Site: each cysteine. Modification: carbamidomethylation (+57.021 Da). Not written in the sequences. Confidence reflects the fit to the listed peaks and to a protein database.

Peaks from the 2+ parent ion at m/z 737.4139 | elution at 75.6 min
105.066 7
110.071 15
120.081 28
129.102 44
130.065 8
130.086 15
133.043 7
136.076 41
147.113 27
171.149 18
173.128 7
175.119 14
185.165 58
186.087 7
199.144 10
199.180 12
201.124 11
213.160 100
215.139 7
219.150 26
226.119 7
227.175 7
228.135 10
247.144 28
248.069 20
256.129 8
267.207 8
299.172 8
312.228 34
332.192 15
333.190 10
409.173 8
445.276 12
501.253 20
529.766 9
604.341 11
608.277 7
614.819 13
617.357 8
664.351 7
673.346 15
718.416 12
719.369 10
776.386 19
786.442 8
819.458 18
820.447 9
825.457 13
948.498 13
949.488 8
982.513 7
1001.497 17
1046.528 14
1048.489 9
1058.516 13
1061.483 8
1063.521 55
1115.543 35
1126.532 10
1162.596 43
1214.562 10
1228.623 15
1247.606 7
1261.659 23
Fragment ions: 147.113: y1 | 332.192: y3 | 445.276: y4 | 617.357: y6 | 819.458: y8 | 948.498: y9 | 1063.521: y10 | 1162.596: y11 | 1261.659: y12 | 213.160: b2 | 312.228: b3 | 129.102: y1-18 | 130.086: y1-17 | 185.165: a2 | 299.172: int LGQ
Ranked matches:
#1 VLVVDETTTALGQK (0.99)
Modifications: none
Chemical formula: C64H112N16O23
Residues the ladder does not order: V1-L2, T9-A10, G12-Q13
Probable second peptide in the scan: FVIGGPQGDTGLTGR (2+), giving 175.119: y1 | 247.144: b2 | 333.190: y3 | 604.341: y6 | 719.369: y7 | 776.386: y8 | 1001.497: y10 | 1058.516: y11 | 1115.543: y12 | 1228.623: y13

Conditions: Proteins were cut into peptides with trypsin.